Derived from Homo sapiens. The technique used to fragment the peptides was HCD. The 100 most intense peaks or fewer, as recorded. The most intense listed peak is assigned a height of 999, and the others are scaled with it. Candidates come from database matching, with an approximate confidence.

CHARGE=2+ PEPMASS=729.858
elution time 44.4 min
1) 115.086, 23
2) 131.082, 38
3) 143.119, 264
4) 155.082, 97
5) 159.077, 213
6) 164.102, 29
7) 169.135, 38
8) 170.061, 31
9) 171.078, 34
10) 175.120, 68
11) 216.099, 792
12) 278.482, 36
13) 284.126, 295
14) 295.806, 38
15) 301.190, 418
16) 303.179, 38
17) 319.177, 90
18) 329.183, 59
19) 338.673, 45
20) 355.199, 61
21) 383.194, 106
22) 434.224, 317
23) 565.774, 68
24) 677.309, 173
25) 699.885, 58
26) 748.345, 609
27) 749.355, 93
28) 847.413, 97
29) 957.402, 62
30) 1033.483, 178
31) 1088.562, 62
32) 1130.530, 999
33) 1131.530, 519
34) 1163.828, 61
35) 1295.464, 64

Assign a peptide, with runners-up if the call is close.
TGGIPGEVAQDMQR [0.99]

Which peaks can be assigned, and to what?
131.08 [a2+], 155.08 [internal PG], 159.08 [b2+], 175.12 [y1+], 216.10 [b3+], 284.13 [internal PGE], 301.19 [a4+], 303.18 [y2+], 329.18 [b4+], 383.19 [internal PGEV], 434.22 [y3+], 565.77 [y10++], 677.31 [y5+], 748.35 [y6+], 847.41 [y7+], 1033.48 [y9+], 1130.53 [y10+], 1131.53 [y10+ isotope]

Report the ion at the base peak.
Ion: y10+. m/z: 1130.530. Corresponds to the last 10 residues (PGEVAQDMQR), charge 1+.

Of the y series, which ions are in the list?
y1, y2, y3, y5, y6, y7, y9 and y10.

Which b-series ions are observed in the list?
b2, b3 and b4.

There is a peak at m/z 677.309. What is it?
It is y5+ at m/z 677.309: the last 5 residues (QDMQR), charge 1+.